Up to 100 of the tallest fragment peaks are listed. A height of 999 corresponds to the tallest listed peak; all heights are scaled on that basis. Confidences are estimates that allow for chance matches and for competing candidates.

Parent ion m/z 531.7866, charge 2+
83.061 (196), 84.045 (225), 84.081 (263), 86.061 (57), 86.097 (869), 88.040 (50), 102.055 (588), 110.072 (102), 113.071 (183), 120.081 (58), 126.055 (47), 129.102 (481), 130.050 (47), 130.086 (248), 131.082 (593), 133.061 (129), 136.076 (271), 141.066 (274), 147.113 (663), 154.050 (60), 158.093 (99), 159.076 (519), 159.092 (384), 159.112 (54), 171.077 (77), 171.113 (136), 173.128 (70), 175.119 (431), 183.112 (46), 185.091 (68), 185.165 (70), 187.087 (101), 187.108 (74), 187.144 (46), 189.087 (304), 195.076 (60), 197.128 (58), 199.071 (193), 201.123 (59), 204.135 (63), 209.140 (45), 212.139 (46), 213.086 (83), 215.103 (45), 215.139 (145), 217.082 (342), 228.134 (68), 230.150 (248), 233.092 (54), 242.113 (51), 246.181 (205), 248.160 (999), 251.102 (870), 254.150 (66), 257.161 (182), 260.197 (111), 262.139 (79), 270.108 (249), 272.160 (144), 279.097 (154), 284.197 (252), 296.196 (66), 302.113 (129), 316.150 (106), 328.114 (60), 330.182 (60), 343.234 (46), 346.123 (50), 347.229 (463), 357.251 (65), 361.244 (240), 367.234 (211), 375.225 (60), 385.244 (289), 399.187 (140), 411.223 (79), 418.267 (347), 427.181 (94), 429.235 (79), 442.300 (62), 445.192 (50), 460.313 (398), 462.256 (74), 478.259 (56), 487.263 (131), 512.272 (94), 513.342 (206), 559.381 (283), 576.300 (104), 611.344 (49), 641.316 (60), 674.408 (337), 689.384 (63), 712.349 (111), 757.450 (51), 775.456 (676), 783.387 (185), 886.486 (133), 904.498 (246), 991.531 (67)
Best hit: ASETDVLTVK (confidence 99%)
Chemical formula: C45H79N11O18
Calculated mass: 1061.5605 Da
Bond coverage: 9 of 9
Source protein: Pectate lyase/Amb allergen (PBR_2104, D8DY66)
Species: Segatella baroniae
Order taken from the database: none
Interpreted peaks:
84.045 Imm-E-18
84.081 Imm-K-17
86.097 Imm-L/I
88.040 Imm-D
102.055 Imm-E
129.102 y1-18
130.086 y1-17
131.082 a2
141.066 b2-18
147.113 y1
159.076 b2
246.181 y2
270.108 b3-18
316.150 internal-TDV
328.114 internal-ETD-18
346.123 internal-ETD
347.229 y3
429.235 internal-TDVL
442.300 y4-18
445.192 internal-ETDV
460.313 y4
487.263 y9-18^2+
559.381 y5
674.408 y6
757.450 y7-18
775.456 y7
886.486 y8-18
904.498 y8
991.531 y9
Likely also present: DYASYSLDK, charge 2, m/z 531.24; its peaks: y2 262.139, b2 279.097, y3 375.225, y4 462.256, y6 712.349, y7 783.387

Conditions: The sample comes from Segatella baroniae B14. Sample conditions: strain: B14; material: cells; medium: M2-B. The peptides come from proteins digested with trypsin. Measured on Q Exactive HF (HCD).